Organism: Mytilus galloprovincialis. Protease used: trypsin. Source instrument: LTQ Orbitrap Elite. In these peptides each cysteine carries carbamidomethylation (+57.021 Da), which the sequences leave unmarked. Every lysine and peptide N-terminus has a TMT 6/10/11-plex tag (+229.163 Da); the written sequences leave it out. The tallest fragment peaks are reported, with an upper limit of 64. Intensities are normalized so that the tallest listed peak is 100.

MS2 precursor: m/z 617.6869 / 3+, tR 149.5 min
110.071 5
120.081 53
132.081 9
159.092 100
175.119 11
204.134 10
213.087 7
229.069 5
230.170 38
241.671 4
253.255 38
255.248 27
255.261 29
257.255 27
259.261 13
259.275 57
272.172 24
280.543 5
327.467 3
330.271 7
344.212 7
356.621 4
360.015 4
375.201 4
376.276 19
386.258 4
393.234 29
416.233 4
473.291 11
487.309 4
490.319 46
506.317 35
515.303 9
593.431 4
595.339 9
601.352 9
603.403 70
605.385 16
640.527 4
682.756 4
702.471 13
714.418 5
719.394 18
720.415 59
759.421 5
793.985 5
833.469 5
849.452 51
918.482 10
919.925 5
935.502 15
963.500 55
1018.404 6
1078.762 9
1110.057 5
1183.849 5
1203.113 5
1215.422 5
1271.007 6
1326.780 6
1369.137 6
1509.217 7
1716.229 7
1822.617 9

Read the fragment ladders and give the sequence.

The precursor's neutral mass is 1850.039 Da, given m/z 617.6869 and charge 3+.

Stepping through the y ions from the C-terminus, beginning from water plus a proton (19.018):
y1 376.276: +357.258 = K(+229.16)
y2 490.319: +114.043 = N
y3 603.403: +113.084 = L/I
y4 702.471: +99.068 = V
Last y -> MH+ (whole peptide): 1148.58 = a gap of unknown composition

Stepping through the b ions from the N-terminus, beginning from a proton (1.007):
b1 393.234: +392.227 = Y with the terminal +229.16
b2 506.317: +113.083 = L/I
b3 605.385: +99.068 = V
b4 720.415: +115.030 = D
b5 849.452: +129.037 = E
b6 963.500: +114.048 = N

b 963.500 plus y 702.471 differs from the neutral mass plus two protons by 186.08 = W

Calculated mass 1850.034 Da; matched peptide YIVDENWVINK. The mass differences alone cannot distinguish L from I.

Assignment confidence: firm
What each peak is: 159.092 = immonium W, 230.170 = cleaved tag, 376.276 = y1, 393.234 = b1, 473.291 = y2-NH3, 490.319 = y2, 506.317 = b2, 603.403 = y3, 605.385 = b3, 702.471 = y4, 720.415 = b4, 849.452 = b5, 935.502 = a6, 963.500 = b6